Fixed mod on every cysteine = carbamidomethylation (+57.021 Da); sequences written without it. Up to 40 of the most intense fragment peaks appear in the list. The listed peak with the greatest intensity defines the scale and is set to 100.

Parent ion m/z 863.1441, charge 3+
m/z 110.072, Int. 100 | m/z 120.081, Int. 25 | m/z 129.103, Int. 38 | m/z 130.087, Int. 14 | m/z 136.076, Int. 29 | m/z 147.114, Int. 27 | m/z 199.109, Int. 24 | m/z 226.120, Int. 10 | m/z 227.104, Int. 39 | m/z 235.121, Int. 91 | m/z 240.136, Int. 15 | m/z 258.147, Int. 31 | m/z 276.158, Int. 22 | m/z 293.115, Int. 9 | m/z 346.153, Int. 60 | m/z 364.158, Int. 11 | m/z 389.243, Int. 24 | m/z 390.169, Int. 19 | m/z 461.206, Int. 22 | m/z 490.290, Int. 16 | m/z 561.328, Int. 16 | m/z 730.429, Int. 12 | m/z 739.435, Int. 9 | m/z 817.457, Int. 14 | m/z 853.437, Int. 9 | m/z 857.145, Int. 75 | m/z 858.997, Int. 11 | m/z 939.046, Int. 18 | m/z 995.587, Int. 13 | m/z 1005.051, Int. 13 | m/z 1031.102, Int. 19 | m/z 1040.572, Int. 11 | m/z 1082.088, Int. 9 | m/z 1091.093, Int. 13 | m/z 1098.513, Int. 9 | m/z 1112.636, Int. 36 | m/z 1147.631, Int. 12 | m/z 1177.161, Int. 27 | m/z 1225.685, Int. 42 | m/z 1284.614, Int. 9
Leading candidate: HPEYAISLLLRLAKEYEATLEK
P(correct): 99%
Modified residues: none
Monoisotopic mass: 2586.4057 Da
Precursor mass error: +1.8 ppm
Matched intensity: 91%
Neutral mass: 2586.410 Da
Labelled peaks: 110.072 (imm(H)), 129.103 (y1-H2O), 130.087 (y1-NH3), 136.076 (imm(Y)), 147.114 (y1), 199.109 (int PE-CO), 227.104 (int PE), 235.121 (b2), 258.147 (y2-H2O), 276.158 (y2), 293.115 (int EY), 346.153 (b3-H2O), 389.243 (y3), 390.169 (int PEY), 461.206 (int PEYA), 490.290 (y4), 561.328 (y5), 730.429 (b13-H2O++), 739.435 (b13++), 817.457 (y21+++), 853.437 (y7), 857.145 (prec-H2O+++), 858.997 (b15-H2O++), 939.046 (y16++), 995.587 (y17++), 1005.051 (b17-H2O++), 1031.102 (y18++), 1040.572 (b18-H2O++), 1091.093 (b19-H2O++), 1112.636 (y19++), 1147.631 (b20-H2O++), 1177.161 (y20++), 1225.685 (y21++)

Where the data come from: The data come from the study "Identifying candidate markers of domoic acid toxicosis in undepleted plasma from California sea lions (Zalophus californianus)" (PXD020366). The sample under study is from Zalophus californianus. Enzyme: trypsin. Source instrument: Orbitrap Fusion Lumos.